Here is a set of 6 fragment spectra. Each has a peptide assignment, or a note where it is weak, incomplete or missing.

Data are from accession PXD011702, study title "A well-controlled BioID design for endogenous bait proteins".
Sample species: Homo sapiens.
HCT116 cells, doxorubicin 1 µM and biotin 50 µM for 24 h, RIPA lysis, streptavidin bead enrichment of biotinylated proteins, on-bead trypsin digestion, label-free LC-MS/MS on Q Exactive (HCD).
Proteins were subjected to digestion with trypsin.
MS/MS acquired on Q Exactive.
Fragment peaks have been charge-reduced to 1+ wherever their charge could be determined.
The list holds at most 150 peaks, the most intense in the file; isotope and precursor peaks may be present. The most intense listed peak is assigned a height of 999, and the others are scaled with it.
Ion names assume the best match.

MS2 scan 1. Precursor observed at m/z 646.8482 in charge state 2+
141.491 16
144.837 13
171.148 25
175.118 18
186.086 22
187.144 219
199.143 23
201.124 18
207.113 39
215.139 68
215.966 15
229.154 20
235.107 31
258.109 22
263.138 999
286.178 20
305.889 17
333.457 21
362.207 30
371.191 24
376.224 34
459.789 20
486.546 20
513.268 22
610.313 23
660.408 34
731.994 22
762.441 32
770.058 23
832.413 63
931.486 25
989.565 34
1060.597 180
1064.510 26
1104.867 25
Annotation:
y2: 263.138
y3: 362.207
b2: 186.086
b7: 832.413
b8: 931.486
internal-VV-CO: 171.148
internal-VV: 199.143
internal-QE: 258.109
internal-QEL: 371.191
internal-LYV: 376.224
Peptide call: GQQELLYVVPF, 55%
Precursor neutral mass: 1291.682 Da

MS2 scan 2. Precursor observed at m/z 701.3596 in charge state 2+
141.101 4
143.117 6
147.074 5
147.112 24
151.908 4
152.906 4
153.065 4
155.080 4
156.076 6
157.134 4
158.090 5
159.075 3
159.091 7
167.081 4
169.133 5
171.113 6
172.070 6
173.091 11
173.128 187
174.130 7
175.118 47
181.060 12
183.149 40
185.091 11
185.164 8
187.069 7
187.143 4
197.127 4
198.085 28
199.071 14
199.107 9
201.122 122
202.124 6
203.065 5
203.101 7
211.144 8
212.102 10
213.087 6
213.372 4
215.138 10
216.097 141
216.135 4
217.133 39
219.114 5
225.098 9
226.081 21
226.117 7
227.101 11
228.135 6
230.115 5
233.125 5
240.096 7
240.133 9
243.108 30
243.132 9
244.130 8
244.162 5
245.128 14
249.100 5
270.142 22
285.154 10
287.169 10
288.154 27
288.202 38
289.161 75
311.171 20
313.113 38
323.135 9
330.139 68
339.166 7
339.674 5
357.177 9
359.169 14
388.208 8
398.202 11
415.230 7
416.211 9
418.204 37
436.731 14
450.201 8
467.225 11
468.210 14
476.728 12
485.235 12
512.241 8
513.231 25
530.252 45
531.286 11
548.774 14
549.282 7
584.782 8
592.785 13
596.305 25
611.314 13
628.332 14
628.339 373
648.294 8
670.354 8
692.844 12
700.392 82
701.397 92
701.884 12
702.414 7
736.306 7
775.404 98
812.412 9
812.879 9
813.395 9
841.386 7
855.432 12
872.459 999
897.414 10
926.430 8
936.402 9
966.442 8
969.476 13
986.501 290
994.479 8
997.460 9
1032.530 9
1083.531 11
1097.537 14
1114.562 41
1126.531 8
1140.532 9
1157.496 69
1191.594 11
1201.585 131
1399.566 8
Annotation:
y1: 175.118
y2: 289.161
y3: 418.204
y4: 531.286
y5: 628.339
y6: 775.404
y6++: 388.208
y7: 872.459
y7++: 436.731
y8: 986.501
y9: 1114.562
y10: 1201.585
b2: 201.122
b3: 288.154
b4: 416.211
b5: 530.252
y1-NH3: 158.090
y5-NH3: 611.314
y7-NH3: 855.432
y8-NH3: 969.476
y8-NH3++: 485.235
y9-NH3: 1097.537
y9-H2O++: 548.774
y10-NH3++: 592.785
b3-H2O: 270.142
b4-H2O: 398.202
b5-H2O: 512.241
b5-NH3: 513.231
a2: 173.128
precursor-NH3++: 692.844
internal-PI-CO: 183.149
internal-SQ-H2O: 198.085
internal-PI: 211.144
internal-NP: 212.102
internal-IE-CO: 215.138
internal-SQ: 216.097
internal-PF-CO: 217.133
internal-QN: 243.108
internal-IE: 243.132
internal-PF: 245.128
internal-SQN: 330.139
internal-IEN-H2O: 339.166
internal-IEN: 357.177
internal-NPF: 359.169
a2 iso1: 174.130
b2 iso1: 202.124
Peptide call: SISQNPFPIENR, 99%
PTMs: none
Intensity explained: 76%
From protein: Nuclear protein localization protein 4 homolog (NPLOC4, Q8TAT6)
Precursor neutral mass: 1400.705 Da
Peptide ends: one end was not made by the enzyme
Stretches of unproven order: S1-I2

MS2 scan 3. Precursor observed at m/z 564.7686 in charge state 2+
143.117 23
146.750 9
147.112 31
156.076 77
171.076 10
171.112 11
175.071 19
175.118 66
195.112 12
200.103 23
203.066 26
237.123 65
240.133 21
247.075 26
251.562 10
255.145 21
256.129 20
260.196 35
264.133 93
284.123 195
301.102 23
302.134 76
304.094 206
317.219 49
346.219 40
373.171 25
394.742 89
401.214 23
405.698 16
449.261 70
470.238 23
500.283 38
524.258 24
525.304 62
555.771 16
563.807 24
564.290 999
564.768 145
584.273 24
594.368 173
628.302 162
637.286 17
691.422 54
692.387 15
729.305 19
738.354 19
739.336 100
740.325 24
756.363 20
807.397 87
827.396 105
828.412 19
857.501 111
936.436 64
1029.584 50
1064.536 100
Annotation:
y1: 156.076
y2: 255.145
y4: 470.238
y6: 628.302
y7: 756.363
y8: 827.396
b2: 203.066
b3: 302.134
b4: 373.171
y7-H2O: 738.354
y7-NH3: 739.336
b3-H2O: 284.123
a2: 175.071
precursor++: 564.768
Peptide call: DSVAQGTTNVH, 99%
PTMs: none
Intensity explained: 26%
From protein: Proliferation marker protein Ki-67 (MKI67, P46013)
Precursor neutral mass: 1127.523 Da
Peptide ends: one end was not made by the enzyme
Stretches of unproven order: D1-S2, G6-T7, T8-N9

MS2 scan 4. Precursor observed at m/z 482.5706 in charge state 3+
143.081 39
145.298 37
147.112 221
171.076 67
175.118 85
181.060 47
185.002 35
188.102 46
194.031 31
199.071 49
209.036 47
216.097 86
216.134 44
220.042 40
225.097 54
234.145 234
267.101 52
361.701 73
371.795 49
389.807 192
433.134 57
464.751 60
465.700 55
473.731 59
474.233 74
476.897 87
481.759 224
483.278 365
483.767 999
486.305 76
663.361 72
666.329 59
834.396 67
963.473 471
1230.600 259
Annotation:
y1: 147.112
y2: 234.145
y7: 663.361
y9++: 464.751
y12: 1230.600
y13++: 666.329
b2: 216.097
y2-H2O: 216.134
b2-NH3: 199.071
a2: 188.102
precursor-NH3+++: 476.897
internal-SH: 225.097
Peptide call: NTSQSHQTASAVSK, 90%
PTMs: none
Intensity explained: 28%
From protein: Arf-GAP domain and FG repeat-containing protein 1 (AGFG1, P52594)
Precursor neutral mass: 1444.690 Da
Peptide ends: one end was not made by the enzyme
Stretches of unproven order: S3-S5, H6-Q7, T8-V12

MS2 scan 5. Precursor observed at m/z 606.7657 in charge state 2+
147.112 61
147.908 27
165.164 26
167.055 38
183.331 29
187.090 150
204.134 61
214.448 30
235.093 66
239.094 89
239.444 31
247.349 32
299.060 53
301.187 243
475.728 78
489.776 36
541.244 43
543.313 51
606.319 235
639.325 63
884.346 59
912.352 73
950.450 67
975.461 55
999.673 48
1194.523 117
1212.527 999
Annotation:
y1: 147.112
y2: 204.134
y3: 301.187
y6: 639.325
y9: 950.450
y9++: 475.728
y10++: 541.244
b8: 912.352
a2: 235.093
a8: 884.346
precursor: 1212.527
Peptide call: MMSSHSNHPGK, 99%
PTMs: none
Intensity explained: 63%
From protein: Zinc finger protein 280C (ZNF280C, Q8ND82)
Precursor neutral mass: 1211.517 Da
Peptide ends: one end was not made by the enzyme
Stretches of unproven order: S3-H5, S6-H8

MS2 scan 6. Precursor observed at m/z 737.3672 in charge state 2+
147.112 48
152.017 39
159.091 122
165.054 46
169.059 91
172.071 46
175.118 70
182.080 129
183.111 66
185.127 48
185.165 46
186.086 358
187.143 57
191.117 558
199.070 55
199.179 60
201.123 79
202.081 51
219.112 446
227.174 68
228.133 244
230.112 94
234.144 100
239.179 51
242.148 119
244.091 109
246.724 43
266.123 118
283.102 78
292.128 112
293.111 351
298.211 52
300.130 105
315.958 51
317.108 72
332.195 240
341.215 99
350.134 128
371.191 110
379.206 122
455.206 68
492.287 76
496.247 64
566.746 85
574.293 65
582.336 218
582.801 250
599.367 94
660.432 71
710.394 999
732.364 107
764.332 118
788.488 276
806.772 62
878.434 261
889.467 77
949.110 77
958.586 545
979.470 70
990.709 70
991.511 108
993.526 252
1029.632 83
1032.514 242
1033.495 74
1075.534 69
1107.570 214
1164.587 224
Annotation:
y1: 182.080
y6: 764.332
b2: 219.112
b3: 332.195
b5: 582.336
b6: 710.394
b8: 993.526
b9: 1107.570
b10: 1164.587
b10++: 582.801
y2-H2O: 292.128
y2-NH3: 293.111
y3-NH3: 350.134
a2: 191.117
internal-NG: 172.071
internal-GQ: 186.086
internal-LL-CO: 199.179
internal-LL: 227.174
internal-HQ: 266.123
internal-NGQ: 300.130
internal-LHQ: 379.206
internal-LLHQ: 492.287
W immonium: 159.091
Peptide call: AFLLHQPWNGQY, 99%
PTMs: none
Intensity explained: 54%
From protein: WD repeat-containing protein 11 (WDR11, Q9BZH6)
Precursor neutral mass: 1472.720 Da
Peptide ends: one end was not made by the enzyme
Stretches of unproven order: A1-F2, L4-H5, P7-W8